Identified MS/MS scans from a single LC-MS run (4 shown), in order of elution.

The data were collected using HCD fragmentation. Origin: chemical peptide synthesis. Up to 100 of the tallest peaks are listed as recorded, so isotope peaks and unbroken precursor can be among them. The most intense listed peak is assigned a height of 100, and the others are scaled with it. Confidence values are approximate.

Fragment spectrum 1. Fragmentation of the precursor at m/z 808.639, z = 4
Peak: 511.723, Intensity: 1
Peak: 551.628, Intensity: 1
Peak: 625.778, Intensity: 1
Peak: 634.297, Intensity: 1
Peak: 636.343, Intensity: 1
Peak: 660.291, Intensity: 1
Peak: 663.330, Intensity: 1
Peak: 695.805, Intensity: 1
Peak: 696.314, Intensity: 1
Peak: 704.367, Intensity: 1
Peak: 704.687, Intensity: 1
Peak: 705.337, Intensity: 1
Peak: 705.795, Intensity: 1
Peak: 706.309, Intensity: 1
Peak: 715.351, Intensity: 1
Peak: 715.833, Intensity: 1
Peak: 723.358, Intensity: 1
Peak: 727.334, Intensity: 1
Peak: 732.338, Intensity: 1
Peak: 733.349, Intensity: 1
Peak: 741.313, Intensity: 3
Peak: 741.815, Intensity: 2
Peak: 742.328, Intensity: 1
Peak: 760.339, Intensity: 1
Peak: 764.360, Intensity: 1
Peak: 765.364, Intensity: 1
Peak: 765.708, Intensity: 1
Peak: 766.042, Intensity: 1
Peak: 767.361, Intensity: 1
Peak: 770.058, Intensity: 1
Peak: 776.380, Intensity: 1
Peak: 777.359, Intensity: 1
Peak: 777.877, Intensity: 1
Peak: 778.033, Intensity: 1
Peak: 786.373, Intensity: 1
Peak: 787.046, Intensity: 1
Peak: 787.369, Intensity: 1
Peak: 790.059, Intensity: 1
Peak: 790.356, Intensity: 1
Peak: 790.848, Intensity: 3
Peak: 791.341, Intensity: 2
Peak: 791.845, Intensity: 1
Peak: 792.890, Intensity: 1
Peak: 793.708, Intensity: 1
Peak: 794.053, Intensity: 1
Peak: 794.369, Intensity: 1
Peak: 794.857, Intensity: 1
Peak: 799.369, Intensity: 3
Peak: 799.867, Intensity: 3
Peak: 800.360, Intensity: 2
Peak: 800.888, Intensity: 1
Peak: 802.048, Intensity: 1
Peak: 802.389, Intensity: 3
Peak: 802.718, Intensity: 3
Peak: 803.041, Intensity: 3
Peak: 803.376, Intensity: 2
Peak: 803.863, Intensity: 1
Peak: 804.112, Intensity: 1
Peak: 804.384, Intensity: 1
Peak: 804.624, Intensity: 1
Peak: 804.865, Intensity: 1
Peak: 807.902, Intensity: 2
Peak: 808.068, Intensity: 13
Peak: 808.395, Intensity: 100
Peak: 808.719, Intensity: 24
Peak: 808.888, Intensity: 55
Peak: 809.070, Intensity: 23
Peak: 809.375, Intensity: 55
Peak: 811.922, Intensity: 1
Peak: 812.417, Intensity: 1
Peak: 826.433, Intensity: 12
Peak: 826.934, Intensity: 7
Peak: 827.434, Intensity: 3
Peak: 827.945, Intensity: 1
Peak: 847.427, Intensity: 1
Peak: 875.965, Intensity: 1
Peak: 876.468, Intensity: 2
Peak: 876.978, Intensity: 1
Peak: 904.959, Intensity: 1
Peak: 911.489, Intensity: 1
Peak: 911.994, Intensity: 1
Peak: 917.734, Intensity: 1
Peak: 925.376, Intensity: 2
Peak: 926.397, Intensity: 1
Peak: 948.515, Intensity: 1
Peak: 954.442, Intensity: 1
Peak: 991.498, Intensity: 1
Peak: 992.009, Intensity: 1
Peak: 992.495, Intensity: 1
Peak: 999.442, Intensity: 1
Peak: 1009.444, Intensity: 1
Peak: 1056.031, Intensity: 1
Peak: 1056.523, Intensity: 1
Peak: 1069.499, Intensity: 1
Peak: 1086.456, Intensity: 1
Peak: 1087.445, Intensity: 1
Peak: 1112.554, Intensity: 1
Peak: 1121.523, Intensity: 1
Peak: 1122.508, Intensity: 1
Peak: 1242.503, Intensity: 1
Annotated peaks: 634.297 = y5, 705.337 = y6, 776.380 = y7, 847.427 = y8, 663.330 = y13 2+, 826.433 = y16 2+, 875.965 = y17 2+, 911.489 = y18 2+, 991.498 = y19 2+, 1056.031 = y20 2+, 925.376 = b8, 511.723 = b9 2+, 1121.523 = b10, 625.778 = b11 2+, 705.795 = b12 2+, 741.313 = b13 2+, 790.848 = b14 2+, 741.815 = b13 2+ iso1, 826.934 = y16 2+ iso1, 827.434 = y16 2+ iso2, 876.468 = y17 2+ iso1, 911.994 = y18 2+ iso1, 992.009 = y19 2+ iso1
Possible identities:
1. SSC[Carbamidomethyl]AREAYPVEC[Carbamidomethyl]AVPTKPGPQVAAAPTC[Carbamidomethyl]TR, 90%

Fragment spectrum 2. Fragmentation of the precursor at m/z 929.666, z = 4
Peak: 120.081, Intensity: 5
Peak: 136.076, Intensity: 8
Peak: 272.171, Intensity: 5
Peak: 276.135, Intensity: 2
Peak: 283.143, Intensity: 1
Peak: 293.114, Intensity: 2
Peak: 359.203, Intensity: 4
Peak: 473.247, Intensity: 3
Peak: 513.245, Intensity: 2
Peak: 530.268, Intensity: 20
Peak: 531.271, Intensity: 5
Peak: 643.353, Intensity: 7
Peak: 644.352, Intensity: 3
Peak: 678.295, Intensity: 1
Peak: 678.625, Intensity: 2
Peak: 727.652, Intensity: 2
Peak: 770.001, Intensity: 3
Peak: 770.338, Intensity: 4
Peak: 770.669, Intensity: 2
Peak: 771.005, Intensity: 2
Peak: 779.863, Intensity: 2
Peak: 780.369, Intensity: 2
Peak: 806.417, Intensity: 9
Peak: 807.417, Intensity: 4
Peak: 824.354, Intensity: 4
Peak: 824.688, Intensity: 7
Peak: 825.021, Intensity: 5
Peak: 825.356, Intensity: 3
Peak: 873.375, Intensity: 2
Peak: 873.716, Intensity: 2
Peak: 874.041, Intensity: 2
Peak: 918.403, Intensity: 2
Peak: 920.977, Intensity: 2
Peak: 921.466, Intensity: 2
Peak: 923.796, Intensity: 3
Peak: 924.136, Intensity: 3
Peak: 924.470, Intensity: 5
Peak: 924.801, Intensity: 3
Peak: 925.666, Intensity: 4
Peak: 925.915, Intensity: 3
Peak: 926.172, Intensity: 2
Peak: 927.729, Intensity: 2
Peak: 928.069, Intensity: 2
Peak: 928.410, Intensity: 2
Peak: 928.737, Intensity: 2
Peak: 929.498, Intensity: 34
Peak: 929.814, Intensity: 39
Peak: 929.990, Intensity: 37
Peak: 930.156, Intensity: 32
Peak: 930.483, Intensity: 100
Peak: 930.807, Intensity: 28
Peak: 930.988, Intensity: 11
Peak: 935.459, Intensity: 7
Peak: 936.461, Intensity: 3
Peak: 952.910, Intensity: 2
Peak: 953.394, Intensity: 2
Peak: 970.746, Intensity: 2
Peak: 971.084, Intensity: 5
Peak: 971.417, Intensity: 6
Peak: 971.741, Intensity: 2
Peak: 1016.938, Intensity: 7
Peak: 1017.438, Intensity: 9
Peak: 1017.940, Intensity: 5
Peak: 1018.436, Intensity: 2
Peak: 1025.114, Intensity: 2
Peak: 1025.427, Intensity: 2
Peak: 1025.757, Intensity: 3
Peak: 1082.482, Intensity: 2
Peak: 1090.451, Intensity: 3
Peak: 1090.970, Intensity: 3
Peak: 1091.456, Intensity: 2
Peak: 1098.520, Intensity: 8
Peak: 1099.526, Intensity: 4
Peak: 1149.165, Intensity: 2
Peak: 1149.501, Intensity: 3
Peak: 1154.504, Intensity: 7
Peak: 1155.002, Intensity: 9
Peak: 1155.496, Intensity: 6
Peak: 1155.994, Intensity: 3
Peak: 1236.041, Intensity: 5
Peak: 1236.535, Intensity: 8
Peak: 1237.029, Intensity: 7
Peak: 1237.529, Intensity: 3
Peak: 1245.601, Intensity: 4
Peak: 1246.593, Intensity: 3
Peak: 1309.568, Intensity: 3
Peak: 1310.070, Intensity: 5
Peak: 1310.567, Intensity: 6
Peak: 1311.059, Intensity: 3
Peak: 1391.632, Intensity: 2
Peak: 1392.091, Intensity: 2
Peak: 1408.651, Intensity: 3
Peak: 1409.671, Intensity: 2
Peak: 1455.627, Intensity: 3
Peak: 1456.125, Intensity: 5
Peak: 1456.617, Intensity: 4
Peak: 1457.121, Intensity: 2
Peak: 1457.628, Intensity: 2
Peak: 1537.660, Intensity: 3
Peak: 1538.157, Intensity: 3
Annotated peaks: 272.171 = y2, 359.203 = y3, 473.247 = y4, 530.268 = y5, 643.353 = y6, 806.417 = y7, 935.459 = y8, 1098.520 = y9, 1245.601 = y10, 1408.651 = y11, 779.863 = b12 2+, 952.910 = b15 2+, 1016.938 = b16 2+, 678.295 = b16 3+, 1090.451 = b17 2+, 1154.504 = b18 2+, 770.001 = b18 3+, 1236.041 = b19 2+, 824.354 = b19 3+, 1309.568 = b20 2+, 873.375 = b20 3+, 927.729 = b21 3+, 1455.627 = b22 2+, 970.746 = b22 3+, 1025.114 = b23 3+, 513.245 = y5-NH3, 1391.632 = y11-NH3, 276.135 = QF internal, 293.114 = YE internal, 120.081 = imm F, 136.076 = imm Y, 531.271 = y5 iso1, 644.352 = y6 iso1, 678.625 = b16 3+ iso1, 770.338 = b18 3+ iso1, 770.669 = b18 3+ iso2, 771.005 = b18 3+ iso3, 780.369 = b12 2+ iso1, 807.417 = y7 iso1, 824.688 = b19 3+ iso1, 825.021 = b19 3+ iso2, 825.356 = b19 3+ iso3, 873.716 = b20 3+ iso1, 928.069 = b21 3+ iso1, 928.410 = b21 3+ iso2, 928.737 = b21 3+ iso3, 936.461 = y8 iso1, 971.084 = b22 3+ iso1, 971.417 = b22 3+ iso2, 1017.438 = b16 2+ iso1, 1017.940 = b16 2+ iso2, 1018.436 = b16 2+ iso3, 1099.526 = y9 iso1, 1155.002 = b18 2+ iso1, 1155.496 = b18 2+ iso2, 1155.994 = b18 2+ iso3, 1236.535 = b19 2+ iso1, 1237.029 = b19 2+ iso2, 1237.529 = b19 2+ iso3, 1310.070 = b20 2+ iso1, 1310.567 = b20 2+ iso2, 1311.059 = b20 2+ iso3, 1456.125 = b22 2+ iso1, 1456.617 = b22 2+ iso2, 1457.121 = b22 2+ iso3
Possible identities:
1. WEDTQKHC[Carbamidomethyl]FVNIC[Carbamidomethyl]DAQFQYFYEYLGNSPR, 99%

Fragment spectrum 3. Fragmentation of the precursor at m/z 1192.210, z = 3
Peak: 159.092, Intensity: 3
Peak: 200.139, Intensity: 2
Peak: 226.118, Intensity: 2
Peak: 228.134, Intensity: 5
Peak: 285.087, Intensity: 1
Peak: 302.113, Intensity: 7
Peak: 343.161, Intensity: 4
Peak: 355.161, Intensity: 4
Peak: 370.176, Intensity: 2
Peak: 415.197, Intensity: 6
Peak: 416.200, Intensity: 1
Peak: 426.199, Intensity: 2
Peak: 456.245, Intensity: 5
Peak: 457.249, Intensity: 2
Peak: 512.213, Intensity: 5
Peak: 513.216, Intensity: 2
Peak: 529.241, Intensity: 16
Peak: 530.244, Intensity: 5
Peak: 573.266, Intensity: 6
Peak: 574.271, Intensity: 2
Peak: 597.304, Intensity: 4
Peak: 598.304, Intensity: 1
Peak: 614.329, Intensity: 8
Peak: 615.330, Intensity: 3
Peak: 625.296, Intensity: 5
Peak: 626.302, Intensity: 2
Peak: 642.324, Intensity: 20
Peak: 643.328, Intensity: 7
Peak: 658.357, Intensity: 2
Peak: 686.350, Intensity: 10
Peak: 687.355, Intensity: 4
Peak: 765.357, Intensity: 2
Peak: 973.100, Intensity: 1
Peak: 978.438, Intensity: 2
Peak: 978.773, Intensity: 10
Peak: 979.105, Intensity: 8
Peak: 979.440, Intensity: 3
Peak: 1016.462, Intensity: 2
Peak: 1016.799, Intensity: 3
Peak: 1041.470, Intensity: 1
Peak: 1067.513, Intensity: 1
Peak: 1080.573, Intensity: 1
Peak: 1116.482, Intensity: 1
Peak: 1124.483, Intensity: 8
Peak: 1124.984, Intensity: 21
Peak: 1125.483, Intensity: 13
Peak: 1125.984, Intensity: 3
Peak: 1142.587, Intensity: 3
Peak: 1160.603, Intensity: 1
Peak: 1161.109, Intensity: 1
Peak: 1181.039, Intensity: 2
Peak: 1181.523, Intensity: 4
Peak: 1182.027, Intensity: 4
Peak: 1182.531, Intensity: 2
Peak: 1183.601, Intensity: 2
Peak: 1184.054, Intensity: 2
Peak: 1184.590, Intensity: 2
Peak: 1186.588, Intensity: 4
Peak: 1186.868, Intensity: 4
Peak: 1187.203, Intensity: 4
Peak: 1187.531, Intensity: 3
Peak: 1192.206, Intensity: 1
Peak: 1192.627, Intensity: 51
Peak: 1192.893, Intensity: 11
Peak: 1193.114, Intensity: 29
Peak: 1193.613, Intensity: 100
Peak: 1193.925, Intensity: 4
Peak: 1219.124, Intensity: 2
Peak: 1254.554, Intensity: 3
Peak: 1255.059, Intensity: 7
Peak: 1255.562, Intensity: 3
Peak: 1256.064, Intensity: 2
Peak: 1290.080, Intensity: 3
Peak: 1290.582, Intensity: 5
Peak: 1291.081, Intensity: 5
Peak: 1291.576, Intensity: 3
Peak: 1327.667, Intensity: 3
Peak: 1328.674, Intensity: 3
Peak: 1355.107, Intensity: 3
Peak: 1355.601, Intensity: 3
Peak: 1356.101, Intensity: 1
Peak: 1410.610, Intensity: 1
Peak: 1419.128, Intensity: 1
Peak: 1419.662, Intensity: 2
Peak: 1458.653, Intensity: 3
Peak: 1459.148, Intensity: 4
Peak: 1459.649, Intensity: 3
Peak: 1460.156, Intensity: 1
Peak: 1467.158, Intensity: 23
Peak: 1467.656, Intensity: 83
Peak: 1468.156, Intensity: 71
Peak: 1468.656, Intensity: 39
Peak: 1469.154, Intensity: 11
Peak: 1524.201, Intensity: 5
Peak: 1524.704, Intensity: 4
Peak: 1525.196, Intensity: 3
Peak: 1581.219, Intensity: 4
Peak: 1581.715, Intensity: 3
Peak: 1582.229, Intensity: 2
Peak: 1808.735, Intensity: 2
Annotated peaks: 765.357 = y6, 1041.470 = y8, 1124.483 = y18 2+, 1254.554 = y20 2+, 1290.080 = y21 2+, 1467.158 = y24 2+, 302.113 = b2, 415.197 = b3, 529.241 = b4, 642.324 = b5, 1067.513 = b9, 1327.667 = b11, 1458.653 = y24-NH3 2+, 512.213 = b4-NH3, 625.296 = b5-NH3, 614.329 = a5, 1192.206 = precursor 3+, 343.161 = DIN internal, 355.161 = PQE internal, 426.199 = PQEA internal, 456.245 = DINL internal, 573.266 = PQEAF internal, 686.350 = PQEAFI internal, 159.092 = imm W, 416.200 = b3 iso1, 457.249 = DINL internal iso1, 513.216 = b4-NH3 iso1, 530.244 = b4 iso1, 574.271 = PQEAF internal iso1, 615.330 = a5 iso1, 626.302 = b5-NH3 iso1, 643.328 = b5 iso1, 687.355 = PQEAFI internal iso1, 1124.984 = y18 2+ iso1, 1125.483 = y18 2+ iso2, 1125.984 = y18 2+ iso3, 1255.059 = y20 2+ iso1, 1255.562 = y20 2+ iso2, 1256.064 = y20 2+ iso3, 1290.582 = y21 2+ iso1, 1291.081 = y21 2+ iso2, 1291.576 = y21 2+ iso3, 1328.674 = b11 iso1, 1459.148 = y24-NH3 2+ iso1, 1459.649 = y24-NH3 2+ iso2, 1460.156 = y24-NH3 2+ iso3
Possible identities:
1. WDINLPQEAFIPETIYTEEEDFEC[Carbamidomethyl]SENKK, 99%

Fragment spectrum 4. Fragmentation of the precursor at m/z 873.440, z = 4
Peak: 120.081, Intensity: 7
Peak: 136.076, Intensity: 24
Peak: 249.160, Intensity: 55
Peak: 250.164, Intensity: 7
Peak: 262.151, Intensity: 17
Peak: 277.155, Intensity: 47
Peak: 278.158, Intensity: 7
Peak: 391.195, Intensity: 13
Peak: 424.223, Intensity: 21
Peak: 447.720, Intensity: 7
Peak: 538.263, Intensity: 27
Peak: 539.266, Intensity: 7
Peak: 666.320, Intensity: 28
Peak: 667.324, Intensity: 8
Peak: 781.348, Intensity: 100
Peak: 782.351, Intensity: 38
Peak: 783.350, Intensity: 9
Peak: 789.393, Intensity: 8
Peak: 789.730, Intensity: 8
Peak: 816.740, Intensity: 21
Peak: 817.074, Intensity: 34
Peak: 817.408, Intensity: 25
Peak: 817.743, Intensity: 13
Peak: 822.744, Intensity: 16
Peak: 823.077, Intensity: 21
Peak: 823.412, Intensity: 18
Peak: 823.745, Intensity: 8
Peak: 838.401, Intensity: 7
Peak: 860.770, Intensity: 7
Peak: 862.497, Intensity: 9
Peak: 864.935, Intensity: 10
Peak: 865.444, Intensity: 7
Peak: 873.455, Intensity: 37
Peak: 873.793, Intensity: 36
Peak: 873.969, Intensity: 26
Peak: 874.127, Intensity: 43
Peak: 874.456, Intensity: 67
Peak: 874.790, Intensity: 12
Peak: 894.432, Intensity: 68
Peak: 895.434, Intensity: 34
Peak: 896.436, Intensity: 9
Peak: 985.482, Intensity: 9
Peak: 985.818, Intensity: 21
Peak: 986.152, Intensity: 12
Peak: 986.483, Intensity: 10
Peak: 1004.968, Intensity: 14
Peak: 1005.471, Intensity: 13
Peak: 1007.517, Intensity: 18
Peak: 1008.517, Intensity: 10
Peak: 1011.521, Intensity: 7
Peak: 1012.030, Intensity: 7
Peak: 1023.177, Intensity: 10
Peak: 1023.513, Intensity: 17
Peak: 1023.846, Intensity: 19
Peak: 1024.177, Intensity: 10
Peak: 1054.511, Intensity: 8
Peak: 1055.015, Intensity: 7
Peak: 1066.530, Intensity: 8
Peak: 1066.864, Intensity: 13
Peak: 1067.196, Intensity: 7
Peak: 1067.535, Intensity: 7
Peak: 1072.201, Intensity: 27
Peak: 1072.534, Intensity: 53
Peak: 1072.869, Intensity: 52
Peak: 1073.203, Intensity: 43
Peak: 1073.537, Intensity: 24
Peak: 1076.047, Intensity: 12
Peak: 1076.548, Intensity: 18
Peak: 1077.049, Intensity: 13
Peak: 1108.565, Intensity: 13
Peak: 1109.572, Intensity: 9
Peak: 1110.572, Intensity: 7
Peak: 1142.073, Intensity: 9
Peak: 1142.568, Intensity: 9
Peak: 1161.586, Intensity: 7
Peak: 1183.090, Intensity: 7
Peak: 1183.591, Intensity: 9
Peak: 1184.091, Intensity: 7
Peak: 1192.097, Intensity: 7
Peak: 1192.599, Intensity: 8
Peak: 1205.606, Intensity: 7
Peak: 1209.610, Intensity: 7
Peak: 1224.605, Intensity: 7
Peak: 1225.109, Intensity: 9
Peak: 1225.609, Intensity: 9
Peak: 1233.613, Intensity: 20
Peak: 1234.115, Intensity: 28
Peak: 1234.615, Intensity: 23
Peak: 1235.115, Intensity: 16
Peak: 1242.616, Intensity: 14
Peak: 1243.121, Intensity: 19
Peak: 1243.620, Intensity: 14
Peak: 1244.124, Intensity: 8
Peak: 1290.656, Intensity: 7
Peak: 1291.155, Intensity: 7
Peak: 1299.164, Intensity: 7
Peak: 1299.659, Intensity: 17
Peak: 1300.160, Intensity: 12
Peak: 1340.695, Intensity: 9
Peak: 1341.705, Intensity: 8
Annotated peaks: 262.151 = y2, 391.195 = y3, 538.263 = y4, 666.320 = y5, 781.348 = y6, 894.432 = y7, 447.720 = y7 2+, 1007.517 = y8, 1108.565 = y9, 1209.610 = y10, 985.482 = y25 3+, 1023.177 = y26 3+, 1072.201 = y27 3+, 277.155 = b2, 424.223 = b3, 1340.695 = b12, 1011.521 = b17 2+, 1076.047 = b18 2+, 1192.097 = b20 2+, 1242.616 = b21 2+, 1299.164 = b22 2+, 1224.605 = b11-NH3, 1183.090 = b20-H2O 2+, 1233.613 = b21-H2O 2+, 1290.656 = b22-NH3 2+, 249.160 = a2, 120.081 = imm F, 136.076 = imm Y, 250.164 = a2 iso1, 278.158 = b2 iso1, 539.266 = y4 iso1, 667.324 = y5 iso1, 782.351 = y6 iso1, 783.350 = y6 iso2, 895.434 = y7 iso1, 896.436 = y7 iso2, 985.818 = y25 3+ iso1, 986.152 = y25 3+ iso2, 986.483 = y25 3+ iso3, 1008.517 = y8 iso1, 1012.030 = b17 2+ iso1, 1023.513 = y26 3+ iso1, 1023.846 = y26 3+ iso2, 1024.177 = y26 3+ iso3, 1072.534 = y27 3+ iso1, 1072.869 = y27 3+ iso2, 1073.203 = y27 3+ iso3, 1076.548 = b18 2+ iso1, 1077.049 = b18 2+ iso2, 1109.572 = y9 iso1, 1110.572 = y9 iso2, 1183.591 = b20-H2O 2+ iso1, 1184.091 = b20-H2O 2+ iso2, 1192.599 = b20 2+ iso1, 1225.609 = b11-NH3 iso1, 1234.115 = b21-H2O 2+ iso1, 1234.615 = b21-H2O 2+ iso2, 1235.115 = b21-H2O 2+ iso3, 1243.121 = b21 2+ iso1, 1243.620 = b21 2+ iso2, 1244.124 = b21 2+ iso3, 1291.155 = b22-NH3 2+ iso1, 1299.659 = b22 2+ iso1, 1300.160 = b22 2+ iso2, 1341.705 = b12 iso1
Possible identities:
1. YLFLGNPDHALVYQKYVEMTTLLDQFESR, 99%